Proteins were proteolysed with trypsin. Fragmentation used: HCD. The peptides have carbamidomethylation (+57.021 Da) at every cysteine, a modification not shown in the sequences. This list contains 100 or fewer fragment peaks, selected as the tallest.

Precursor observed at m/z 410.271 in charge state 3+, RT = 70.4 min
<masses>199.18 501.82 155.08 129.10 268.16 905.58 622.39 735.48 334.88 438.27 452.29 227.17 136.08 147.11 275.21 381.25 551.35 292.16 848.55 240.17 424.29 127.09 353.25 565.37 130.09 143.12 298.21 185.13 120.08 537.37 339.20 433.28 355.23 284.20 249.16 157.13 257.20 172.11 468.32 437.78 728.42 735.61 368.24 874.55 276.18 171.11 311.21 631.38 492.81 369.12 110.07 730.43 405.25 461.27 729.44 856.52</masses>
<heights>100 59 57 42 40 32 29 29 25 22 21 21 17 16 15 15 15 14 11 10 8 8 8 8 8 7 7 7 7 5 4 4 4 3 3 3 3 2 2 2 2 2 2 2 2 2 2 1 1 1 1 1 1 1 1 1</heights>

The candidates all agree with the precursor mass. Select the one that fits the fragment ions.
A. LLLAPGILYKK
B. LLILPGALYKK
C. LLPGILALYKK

(C)
Ion matches (b and y): 8 for A, 8 for B and 13 for C.

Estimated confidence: 99%
Peak annotations:
int(PG-CO) 127.09
y1-H2O 129.10
y1-NH3 130.09
imm(Y) 136.08
int(GI-CO) 143.12
y1 147.11
int(PG) 155.08
int(LA-CO) 157.13
int(GI) 171.11
int(LA) 185.13
a2 199.18
b2 227.17
y2-H2O 257.20
int(LPG) 268.16
y2 275.21
y4++ 276.18
int(GIL) 284.20
int(YK) 292.16
int(ILA) 298.21
y9+++ 334.88
a4 353.25
int(GILA) 355.23
y6++ 368.24
b4 381.25
int(LYK) 405.25
y3 438.27
int(PGILA) 452.29
int(LALY) 461.27
y9++ 501.82
y4 551.35
int(PGILAL) 565.37
y5 622.39
y6 735.48
y7 848.55
y8 905.58